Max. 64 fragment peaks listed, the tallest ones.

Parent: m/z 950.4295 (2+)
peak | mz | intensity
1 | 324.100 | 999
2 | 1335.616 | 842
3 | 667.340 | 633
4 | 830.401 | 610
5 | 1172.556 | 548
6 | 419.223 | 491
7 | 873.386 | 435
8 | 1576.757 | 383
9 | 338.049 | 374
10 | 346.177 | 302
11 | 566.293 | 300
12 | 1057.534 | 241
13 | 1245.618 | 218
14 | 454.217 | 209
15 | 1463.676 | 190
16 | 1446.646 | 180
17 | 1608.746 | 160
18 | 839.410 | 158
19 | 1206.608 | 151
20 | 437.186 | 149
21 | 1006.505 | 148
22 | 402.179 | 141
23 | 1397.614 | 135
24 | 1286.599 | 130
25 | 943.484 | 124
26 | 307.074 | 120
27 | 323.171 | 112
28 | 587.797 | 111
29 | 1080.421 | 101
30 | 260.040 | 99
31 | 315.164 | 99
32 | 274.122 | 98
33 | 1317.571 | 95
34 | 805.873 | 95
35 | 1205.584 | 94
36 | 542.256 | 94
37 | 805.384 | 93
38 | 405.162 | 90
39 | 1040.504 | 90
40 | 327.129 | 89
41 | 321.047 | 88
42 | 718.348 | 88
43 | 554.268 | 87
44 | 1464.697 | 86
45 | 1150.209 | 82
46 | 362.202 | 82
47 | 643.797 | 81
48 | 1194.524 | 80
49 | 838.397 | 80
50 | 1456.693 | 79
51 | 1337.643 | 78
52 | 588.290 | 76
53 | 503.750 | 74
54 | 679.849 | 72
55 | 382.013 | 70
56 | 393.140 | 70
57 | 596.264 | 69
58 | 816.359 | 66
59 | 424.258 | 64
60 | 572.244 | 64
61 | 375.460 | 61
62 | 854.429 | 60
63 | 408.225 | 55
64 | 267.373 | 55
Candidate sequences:
  YC[Carbamidomethyl]LQYASSPYTFGGGTK (confidence 0.99)
Precursor mass error: -3.4 ppm; Intensity explained: 50%; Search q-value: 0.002; Cleavage: one end was not made by the enzyme; Residues whose order the peaks leave open: Y1-C2, A6-P9, G14-K17
Matched peaks:
274.122 → internal-C[Carbamidomethyl]L
324.100 → b2
362.202 → y4
402.179 → internal-C[Carbamidomethyl]LQ
419.223 → y5
437.186 → b3
542.256 → y11-18(2+)
566.293 → y6
667.340 → y7
830.401 → y8
1172.556 → y12
1335.616 → y13
1446.646 → y14-17
1463.676 → y14
1576.757 → y15

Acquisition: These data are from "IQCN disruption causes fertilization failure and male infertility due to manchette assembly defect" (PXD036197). The sample originates from Mus musculus. Recorded for this sample: strain: C57BL/6J; material: testis; time: 8 weeks of age; extract: calmodulin immunoprecipitation eluate. Digest: trypsin. Data were collected on Q Exactive HF. Note that fragments of known charge are reported as if singly charged.